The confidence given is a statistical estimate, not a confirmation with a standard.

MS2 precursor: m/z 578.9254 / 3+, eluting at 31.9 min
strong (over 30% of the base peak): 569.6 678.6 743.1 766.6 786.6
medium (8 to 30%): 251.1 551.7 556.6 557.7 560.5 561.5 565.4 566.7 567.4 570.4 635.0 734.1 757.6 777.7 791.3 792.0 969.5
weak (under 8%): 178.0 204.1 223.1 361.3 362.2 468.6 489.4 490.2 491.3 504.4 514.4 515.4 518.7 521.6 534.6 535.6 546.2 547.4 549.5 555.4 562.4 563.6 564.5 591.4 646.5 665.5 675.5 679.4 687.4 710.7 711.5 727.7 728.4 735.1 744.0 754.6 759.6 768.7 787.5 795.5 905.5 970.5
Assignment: YSESM(ox)NANFIDKDGK - 0.99
Mods: oxidation on M5 | Monoisotopic mass: 1733.7567 Da | Error: -1.3 ppm | Share of listed intensity explained: 48% | Neutral mass: 1733.754 Da | Stretches of unproven order: A7-F9, I10-D13, G14-K15
Fragment ions: 204.1: y2, 675.5: y6, 504.4: y9 2+, 561.5: y10 2+, 635.0: y11 2+, 678.6: y12 2+, 743.1: y13 2+, 786.6: y14 2+, 251.1: b2, 728.4: b6, 766.6: b13 2+, 734.1: y13-H2O 2+, 362.2: b3-H2O, 223.1: a2

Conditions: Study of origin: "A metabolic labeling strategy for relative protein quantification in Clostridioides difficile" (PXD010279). Organism of origin: Clostridioides difficile 630. Experimental condition: strain: 630Δerm; material: cells; extract: cytosolic protein fraction; medium: brain heart infusion (BHI) complex medium; time: early stationary phase; internal standard: 15N-labelled cells grown on 15N-CDCM. The proteins had been digested by trypsin. Instrument: LTQ Orbitrap Velos; fragmentation: CID. Expect fragment mass errors of up to 0.5 m/z.